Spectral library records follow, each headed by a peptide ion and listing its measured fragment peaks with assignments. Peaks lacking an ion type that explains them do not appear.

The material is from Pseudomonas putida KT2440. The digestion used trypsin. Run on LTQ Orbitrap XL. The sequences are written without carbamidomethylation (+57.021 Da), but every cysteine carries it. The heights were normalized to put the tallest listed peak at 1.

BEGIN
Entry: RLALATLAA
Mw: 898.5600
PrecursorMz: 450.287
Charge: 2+
Peak,M/Z,relative abundance,assignment
1,74.061,0.035,imm. T
2,86.097,1.000,imm. L/I
3,90.055,0.035,y1
4,161.092,0.239,y2
5,185.128,0.020,int. LA
6,304.696,0.092,b6-18^2
7,313.702,0.020,b6^2
8,361.238,0.036,b7-18^2
9,525.348,0.050,b5
10,608.386,0.205,b6-18
11,626.397,0.277,b6
12,711.487,0.097,a7
13,739.481,0.247,b7
END
Match confidence: high

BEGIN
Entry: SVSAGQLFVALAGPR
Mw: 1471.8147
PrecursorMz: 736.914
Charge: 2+
Peak,M/Z,relative abundance,assignment
1,120.081,0.560,imm. F
2,159.077,0.081,int. SA
3,159.113,0.532,a2
4,187.107,0.408,b2
5,233.164,0.277,int. LF-28
6,256.130,0.145,b3-18
7,261.159,0.088,int. LF
8,272.170,0.038,y2
9,274.141,0.135,b3
10,327.166,0.045,b4-18
11,329.191,0.158,y3
12,344.157,0.076,int. SAGQ
13,400.228,0.141,y4
14,513.313,0.136,y5
15,584.351,0.322,y6
16,683.419,0.368,y7
17,830.489,1.000,y8
18,943.573,0.583,y9
19,1071.635,0.096,y10
20,1128.646,0.474,y11
21,1199.705,0.037,y12
22,1286.727,0.216,y13
END
Match confidence: high

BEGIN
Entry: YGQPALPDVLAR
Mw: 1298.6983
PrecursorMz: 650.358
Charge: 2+
Peak,M/Z,relative abundance,assignment
1,101.071,0.539,imm. Q
2,136.075,0.385,imm. Y
3,169.096,0.165,int. PA
4,175.118,0.059,y1
5,221.091,0.067,b2
6,282.181,0.029,int. PAL
7,349.151,0.158,b3
8,458.308,0.058,y4
9,476.284,0.110,y9^2
10,531.306,0.027,y10-18^2
11,670.388,0.569,y6
12,783.468,0.060,y7
13,854.498,0.024,y8
14,951.560,1.000,y9
END
Match confidence: high